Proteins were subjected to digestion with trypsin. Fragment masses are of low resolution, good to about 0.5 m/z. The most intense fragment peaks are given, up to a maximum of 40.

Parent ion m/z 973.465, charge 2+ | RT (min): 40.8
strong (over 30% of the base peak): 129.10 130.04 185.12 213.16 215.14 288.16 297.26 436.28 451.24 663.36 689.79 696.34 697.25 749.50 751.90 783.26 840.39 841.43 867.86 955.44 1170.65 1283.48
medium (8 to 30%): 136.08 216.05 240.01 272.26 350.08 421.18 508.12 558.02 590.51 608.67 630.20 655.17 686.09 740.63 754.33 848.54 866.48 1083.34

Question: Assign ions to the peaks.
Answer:
- y3, 436.28
- y5, 696.34
- y6, 783.26
- y7, 840.39
- y8, 955.44
- y9, 1083.34
- y10, 1170.65
- y11, 1283.48
- y15(2+), 867.86
- b2, 213.16
- b6, 663.36
- y1-18, 129.10
- a2, 185.12
- imm(Y), 136.08
- y5 isotope, 697.25

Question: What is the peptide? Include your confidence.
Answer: VLTGEYISKDGSPYC[Carbamidomethyl]EK (confidence 99%)

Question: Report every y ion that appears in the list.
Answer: y3, y5, y6, y7, y8, y9, y10, y11 and y15.

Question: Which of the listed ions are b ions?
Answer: b2 and b6.

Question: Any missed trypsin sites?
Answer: n = 1; after K9.

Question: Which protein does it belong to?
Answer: Actin-binding LIM protein 1 (Ablim1, Q8K4G5), residues 259 to 275; it is shared, with other genes numbering 1.